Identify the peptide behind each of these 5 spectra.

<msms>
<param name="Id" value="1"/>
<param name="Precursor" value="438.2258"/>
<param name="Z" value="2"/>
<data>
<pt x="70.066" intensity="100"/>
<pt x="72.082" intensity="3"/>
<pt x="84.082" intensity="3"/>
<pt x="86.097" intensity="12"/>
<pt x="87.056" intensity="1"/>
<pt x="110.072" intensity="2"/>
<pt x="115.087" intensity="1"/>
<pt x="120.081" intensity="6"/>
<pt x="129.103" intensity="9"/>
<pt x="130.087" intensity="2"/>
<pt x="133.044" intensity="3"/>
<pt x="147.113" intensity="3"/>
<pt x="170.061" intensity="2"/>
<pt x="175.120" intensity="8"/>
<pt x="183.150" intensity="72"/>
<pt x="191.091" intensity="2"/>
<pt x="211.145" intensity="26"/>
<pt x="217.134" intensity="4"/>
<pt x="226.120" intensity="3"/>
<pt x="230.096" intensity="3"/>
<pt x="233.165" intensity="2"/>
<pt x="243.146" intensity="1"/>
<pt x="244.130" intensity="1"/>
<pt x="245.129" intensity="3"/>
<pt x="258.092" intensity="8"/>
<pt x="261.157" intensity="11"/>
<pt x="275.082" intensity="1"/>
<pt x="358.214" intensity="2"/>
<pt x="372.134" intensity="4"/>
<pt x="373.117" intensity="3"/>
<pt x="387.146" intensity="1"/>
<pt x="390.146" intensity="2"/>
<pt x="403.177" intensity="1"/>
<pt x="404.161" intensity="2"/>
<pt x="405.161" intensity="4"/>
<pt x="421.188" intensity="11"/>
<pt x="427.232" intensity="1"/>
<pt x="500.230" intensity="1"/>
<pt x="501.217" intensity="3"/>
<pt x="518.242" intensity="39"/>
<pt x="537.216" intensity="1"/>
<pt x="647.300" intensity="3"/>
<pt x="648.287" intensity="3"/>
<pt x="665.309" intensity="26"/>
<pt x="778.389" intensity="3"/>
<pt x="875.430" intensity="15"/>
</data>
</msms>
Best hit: PIFPC[Carbamidomethyl]NK
Confidence in the match: near certain
Chemical formula: C40H62N10O10S | Bond coverage: 6 of 6
Peak assignments:
- 70.066: imm. P
- 183.150: a2
- 518.242: y4
- 211.145: b2
- 665.309: y5
- 86.097: imm. L/I
- 261.157: y2
- 421.188: y3
- 129.103: y1-H2O
- 258.092: PC[Carbamidomethyl] internal
- 120.081: imm. F
- 405.161: FPC[Carbamidomethyl] internal
- 217.134: FP-CO internal
- 372.134: PC[Carbamidomethyl]N internal
- 778.389: y6
- 84.082: imm. K-NH3
- 147.113: y1
- 133.044: imm. C(cam)
- 501.217: y4-NH3
- 648.287: y5-NH3
- 245.129: FP internal
- 230.096: PC[Carbamidomethyl]-CO internal
- 358.214: b3
- 130.087: y1-NH3
- 404.161: y3-NH3
- 500.230: y4-H2O
- 275.082: C[Carbamidomethyl]N internal
- 243.146: y2-H2O
- 87.056: imm. N
- 244.130: y2-NH3
- 403.177: y3-H2O

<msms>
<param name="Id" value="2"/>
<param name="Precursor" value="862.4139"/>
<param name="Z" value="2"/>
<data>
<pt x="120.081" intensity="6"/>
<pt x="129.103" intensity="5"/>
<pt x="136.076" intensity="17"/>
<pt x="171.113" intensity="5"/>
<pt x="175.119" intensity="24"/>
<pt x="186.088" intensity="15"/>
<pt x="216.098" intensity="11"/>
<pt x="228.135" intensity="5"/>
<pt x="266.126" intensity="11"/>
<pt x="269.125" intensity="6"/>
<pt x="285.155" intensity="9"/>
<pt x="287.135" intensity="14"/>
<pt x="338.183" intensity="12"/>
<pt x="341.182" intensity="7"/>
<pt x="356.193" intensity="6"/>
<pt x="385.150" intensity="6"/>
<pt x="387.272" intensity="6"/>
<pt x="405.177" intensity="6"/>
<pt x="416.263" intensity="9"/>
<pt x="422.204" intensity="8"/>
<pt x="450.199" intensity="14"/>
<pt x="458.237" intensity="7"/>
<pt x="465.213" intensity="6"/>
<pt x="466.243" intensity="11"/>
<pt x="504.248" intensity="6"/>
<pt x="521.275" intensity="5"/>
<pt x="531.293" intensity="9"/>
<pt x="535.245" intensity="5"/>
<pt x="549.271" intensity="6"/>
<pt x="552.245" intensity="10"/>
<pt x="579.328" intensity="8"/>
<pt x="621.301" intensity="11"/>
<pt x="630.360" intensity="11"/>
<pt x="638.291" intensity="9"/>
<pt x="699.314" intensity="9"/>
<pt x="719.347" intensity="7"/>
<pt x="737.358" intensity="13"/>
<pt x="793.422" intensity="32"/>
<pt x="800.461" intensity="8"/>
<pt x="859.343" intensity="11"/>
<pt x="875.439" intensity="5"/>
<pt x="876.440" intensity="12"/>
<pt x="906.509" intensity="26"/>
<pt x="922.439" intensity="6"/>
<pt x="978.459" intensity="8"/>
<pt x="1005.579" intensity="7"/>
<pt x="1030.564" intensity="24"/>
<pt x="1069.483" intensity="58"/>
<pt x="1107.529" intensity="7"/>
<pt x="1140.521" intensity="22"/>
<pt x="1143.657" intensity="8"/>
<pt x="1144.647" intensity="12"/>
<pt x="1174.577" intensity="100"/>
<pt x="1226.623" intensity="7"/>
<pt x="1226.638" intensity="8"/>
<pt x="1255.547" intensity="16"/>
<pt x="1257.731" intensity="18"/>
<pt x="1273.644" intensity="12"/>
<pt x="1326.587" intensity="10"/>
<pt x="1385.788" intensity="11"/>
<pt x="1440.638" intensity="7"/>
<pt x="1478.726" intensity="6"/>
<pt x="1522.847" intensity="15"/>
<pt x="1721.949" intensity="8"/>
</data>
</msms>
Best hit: LGINADAPLC[Carbamidomethyl]FSC[Carbamidomethyl]GTK
Confidence in the match: near certain
Chemical formula: C73H118N20O24S2 | Bond coverage: 10 of 15
Peak assignments:
- 1069.483: y9
- 1140.521: y10
- 1255.547: y11
- 859.343: y7
- 1326.587: y12
- 552.245: y5
- 699.314: y6
- 285.155: GIN internal
- 1440.638: y13
- 356.193: GINA internal
- 120.081: imm. F
- 465.213: y4
- 171.113: b2
- 535.245: y9 2+
- 129.103: y1-H2O

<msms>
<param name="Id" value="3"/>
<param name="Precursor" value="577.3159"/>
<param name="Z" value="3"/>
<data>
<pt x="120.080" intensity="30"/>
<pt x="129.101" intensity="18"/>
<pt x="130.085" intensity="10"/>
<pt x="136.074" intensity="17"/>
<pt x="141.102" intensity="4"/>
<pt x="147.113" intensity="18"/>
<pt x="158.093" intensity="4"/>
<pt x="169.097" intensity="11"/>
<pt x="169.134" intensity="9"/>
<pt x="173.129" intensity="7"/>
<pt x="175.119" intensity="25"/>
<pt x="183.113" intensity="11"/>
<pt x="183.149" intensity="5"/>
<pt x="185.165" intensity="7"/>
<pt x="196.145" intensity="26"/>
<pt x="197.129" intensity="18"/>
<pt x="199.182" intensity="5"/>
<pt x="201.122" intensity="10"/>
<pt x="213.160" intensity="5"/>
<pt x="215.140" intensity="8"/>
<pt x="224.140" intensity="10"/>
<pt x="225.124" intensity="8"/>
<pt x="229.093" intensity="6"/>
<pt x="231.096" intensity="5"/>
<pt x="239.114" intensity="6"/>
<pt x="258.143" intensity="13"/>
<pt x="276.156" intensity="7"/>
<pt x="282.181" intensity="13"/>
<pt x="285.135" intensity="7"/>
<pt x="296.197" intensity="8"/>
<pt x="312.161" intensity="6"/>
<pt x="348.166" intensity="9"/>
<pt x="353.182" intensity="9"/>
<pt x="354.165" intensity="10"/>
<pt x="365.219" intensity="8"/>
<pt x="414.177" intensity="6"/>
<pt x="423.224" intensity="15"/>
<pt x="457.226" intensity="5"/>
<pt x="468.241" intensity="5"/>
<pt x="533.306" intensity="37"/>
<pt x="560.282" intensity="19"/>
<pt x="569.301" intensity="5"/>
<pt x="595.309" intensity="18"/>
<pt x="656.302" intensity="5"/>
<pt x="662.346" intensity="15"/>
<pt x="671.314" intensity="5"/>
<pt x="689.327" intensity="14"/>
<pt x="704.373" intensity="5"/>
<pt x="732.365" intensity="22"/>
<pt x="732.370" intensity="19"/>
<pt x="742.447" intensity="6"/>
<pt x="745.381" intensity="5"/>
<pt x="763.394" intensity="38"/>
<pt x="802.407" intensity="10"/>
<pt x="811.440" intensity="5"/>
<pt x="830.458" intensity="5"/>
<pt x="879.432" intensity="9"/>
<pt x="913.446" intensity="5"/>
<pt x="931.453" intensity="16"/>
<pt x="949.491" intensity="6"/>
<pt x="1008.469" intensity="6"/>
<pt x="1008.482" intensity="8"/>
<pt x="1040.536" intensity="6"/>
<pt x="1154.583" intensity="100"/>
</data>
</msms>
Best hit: VTLPALGESVTEGTVTR
Confidence in the match: very likely
Chemical formula: C74H128N20O27 | Bond coverage: 6 of 16
Peak assignments:
- 763.394: y7
- 533.306: y5
- 175.119: y1
- 423.224: y8-NH3 2+
- 662.346: y6
- 282.181: LPA internal
- 258.143: GTV internal
- 183.113: b2-H2O
- 201.122: b2
- 296.197: b3-H2O
- 173.129: a2
- 949.491: y9
- 745.381: y7-H2O
- 468.241: PALGE internal
- 158.093: y1-NH3

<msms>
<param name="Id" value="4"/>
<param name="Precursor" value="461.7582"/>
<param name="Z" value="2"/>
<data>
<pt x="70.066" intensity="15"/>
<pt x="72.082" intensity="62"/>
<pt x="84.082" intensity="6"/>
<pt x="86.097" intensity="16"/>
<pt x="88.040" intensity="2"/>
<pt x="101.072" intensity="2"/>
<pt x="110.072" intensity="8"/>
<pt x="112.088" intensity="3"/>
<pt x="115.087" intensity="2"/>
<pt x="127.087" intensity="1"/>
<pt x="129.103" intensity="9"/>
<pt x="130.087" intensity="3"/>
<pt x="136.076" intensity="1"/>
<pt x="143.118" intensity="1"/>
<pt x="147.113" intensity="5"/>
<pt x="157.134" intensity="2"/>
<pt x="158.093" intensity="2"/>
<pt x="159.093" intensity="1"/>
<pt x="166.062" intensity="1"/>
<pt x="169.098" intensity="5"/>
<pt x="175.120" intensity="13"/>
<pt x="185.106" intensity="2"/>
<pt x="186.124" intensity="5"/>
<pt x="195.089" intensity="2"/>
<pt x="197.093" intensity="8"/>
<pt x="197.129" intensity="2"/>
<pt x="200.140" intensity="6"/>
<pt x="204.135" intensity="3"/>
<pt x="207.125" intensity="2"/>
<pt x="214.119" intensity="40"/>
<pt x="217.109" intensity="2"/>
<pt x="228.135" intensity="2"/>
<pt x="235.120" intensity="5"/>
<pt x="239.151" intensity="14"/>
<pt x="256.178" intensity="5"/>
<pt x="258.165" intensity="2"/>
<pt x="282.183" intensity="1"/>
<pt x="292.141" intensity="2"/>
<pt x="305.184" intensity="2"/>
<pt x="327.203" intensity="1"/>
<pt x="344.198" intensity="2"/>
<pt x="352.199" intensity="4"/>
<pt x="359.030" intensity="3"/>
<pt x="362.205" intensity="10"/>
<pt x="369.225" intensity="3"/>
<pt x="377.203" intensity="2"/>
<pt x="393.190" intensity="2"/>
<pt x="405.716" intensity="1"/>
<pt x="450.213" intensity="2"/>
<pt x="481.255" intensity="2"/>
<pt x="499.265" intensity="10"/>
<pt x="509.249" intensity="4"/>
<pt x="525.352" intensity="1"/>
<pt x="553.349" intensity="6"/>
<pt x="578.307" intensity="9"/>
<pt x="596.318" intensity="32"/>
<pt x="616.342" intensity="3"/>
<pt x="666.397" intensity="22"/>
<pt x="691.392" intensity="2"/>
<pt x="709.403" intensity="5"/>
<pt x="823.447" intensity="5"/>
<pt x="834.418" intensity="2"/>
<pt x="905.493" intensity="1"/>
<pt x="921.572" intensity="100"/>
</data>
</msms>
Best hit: VNLPHGTGK
Confidence in the match: near certain
Chemical formula: C40H67N13O12 | Bond coverage: 8 of 8
Peak assignments:
- 72.082: imm. V
- 214.119: b2
- 596.318: y6
- 86.097: imm. L/I
- 70.066: imm. P
- 362.205: y4
- 499.265: y5
- 578.307: y6-H2O
- 129.103: y1-H2O
- 110.072: imm. H
- 197.093: b2-NH3
- 84.082: imm. K-NH3
- 200.140: NL-CO internal
- 235.120: PH internal
- 709.403: y7
- 186.124: a2
- 147.113: y1
- 823.447: y8
- 204.135: y2
- 130.087: y1-NH3
- 195.089: HG internal
- 450.213: PHGTG internal
- 481.255: y5-H2O
- 228.135: NL internal
- 344.198: y4-H2O
- 292.141: PHG internal
- 305.184: y3
- 393.190: PHGT internal
- 691.392: y7-H2O
- 207.125: PH-CO internal
- 327.203: b3

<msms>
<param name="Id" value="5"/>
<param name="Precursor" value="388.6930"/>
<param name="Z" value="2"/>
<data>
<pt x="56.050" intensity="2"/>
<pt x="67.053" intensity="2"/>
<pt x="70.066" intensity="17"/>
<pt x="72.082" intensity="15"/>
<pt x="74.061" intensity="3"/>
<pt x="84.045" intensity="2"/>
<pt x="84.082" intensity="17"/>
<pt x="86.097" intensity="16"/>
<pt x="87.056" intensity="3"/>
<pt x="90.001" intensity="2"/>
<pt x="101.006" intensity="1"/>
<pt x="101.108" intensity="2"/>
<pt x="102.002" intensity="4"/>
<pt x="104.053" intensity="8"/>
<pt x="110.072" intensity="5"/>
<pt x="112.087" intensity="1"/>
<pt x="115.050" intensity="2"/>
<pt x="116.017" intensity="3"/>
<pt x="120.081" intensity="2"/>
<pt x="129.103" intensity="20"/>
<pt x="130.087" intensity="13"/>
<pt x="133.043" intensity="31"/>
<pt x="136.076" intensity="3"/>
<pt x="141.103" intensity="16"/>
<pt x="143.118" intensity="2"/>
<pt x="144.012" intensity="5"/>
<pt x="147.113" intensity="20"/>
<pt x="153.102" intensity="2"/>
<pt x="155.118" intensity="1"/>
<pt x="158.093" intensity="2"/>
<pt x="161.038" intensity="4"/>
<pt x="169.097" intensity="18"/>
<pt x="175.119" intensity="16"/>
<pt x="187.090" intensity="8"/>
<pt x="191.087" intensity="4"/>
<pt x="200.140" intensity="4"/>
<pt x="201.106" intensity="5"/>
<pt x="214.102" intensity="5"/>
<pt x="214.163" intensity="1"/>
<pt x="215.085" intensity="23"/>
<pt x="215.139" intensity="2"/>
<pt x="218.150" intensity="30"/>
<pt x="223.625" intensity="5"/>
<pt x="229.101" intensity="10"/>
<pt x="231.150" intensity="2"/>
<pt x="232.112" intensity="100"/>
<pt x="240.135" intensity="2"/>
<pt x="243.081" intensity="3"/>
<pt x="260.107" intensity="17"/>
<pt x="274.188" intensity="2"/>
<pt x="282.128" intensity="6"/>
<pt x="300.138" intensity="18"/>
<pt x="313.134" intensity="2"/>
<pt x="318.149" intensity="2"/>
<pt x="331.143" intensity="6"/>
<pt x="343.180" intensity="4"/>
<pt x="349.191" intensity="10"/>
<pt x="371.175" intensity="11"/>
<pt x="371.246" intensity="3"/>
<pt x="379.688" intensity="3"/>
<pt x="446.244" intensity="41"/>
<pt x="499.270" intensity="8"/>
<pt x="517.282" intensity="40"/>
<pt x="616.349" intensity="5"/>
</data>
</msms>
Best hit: C[Carbamidomethyl]VAPMAK
Confidence in the match: near certain
Chemical formula: C32H57N9O9S2 | Bond coverage: 6 of 6
Peak assignments:
- 232.112: a2
- 446.244: y4
- 517.282: y5
- 133.043: a1
- 218.150: y2
- 147.113: y1
- 129.103: y1-H2O
- 300.138: APM internal
- 169.097: AP internal
- 260.107: b2
- 84.082: imm. K-NH3
- 70.066: imm. P
- 141.103: AP-CO internal
- 72.082: imm. V
- 130.087: y1-NH3
- 371.175: APMA internal
- 349.191: y3
- 229.101: PM internal
- 104.053: imm. M
- 331.143: b3
- 616.349: y6
- 201.106: PM-CO internal
- 223.625: y4 2+
- 200.140: y2-H2O
- 379.688: precursor-H2O 2+
- 101.108: imm. K
- 313.134: b3-H2O

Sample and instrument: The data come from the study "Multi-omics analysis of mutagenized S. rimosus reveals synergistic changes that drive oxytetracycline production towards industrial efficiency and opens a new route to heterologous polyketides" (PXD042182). The sample comes from Streptomyces rimosus subsp. rimosus. Glass-bead lysis in ammonium bicarbonate, trifluoroethanol, DTT/iodoacetamide, trypsin digestion, SepPak cleanup; nanoLC C18 67 min gradient on Q Exactive Plus, data-dependent top 10 HCD; MaxQuant label-free quantification. Proteolysis: trypsin. Fragment peaks have been charge-reduced to 1+ wherever their charge could be determined.